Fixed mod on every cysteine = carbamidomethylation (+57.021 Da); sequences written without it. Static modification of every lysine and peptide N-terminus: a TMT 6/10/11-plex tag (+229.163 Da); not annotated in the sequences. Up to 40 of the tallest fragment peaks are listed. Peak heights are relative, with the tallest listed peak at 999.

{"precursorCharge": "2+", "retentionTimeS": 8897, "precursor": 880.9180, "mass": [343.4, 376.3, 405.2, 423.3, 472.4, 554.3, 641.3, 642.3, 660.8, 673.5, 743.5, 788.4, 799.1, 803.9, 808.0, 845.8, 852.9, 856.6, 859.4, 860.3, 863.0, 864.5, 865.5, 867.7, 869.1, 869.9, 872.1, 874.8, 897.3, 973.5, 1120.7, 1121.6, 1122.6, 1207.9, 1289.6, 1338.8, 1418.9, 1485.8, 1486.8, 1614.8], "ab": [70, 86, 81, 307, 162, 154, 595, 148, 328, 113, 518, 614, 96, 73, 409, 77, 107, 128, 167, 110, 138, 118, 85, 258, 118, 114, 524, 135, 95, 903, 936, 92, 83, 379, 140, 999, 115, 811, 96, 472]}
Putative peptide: IEGGSSNVFSMFEQ
Estimated confidence: confident
Other candidates: none
Mods: only the fixed ones
Theoretical neutral mass: 1759.8290 Da
Intensity explained: 72%
Measured neutral mass: 1759.821 Da
Termini: one end was not made by the enzyme
Order not fixed by the main ion series: G3-S5, S6-V8
What each peak is:
343.4 → b1
405.2 → y3-H2O
423.3 → y3
472.4 → b2
554.3 → y4
641.3 → y5
642.3 → y5+i
673.5 → b5
788.4 → y6
856.6 → b7-H2O
872.1 → precursor-H2O^2
973.5 → b8
1120.7 → b9
1121.6 → b9+i
1207.9 → b10
1289.6 → y12
1338.8 → b11
1418.9 → y13
1485.8 → b12
1486.8 → b12+i
1614.8 → b13

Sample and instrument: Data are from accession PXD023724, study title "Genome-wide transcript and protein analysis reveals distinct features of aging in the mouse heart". The origin of the sample is Mus musculus. Experimental condition: strain: Diversity Outbred; material: heart; mixed in run: 10 mice of ages 6, 12 and 18 months, both sexes. Digestion was done with trypsin. These are CID spectra acquired on Orbitrap Fusion. Fragment tolerance: 0.5 m/z.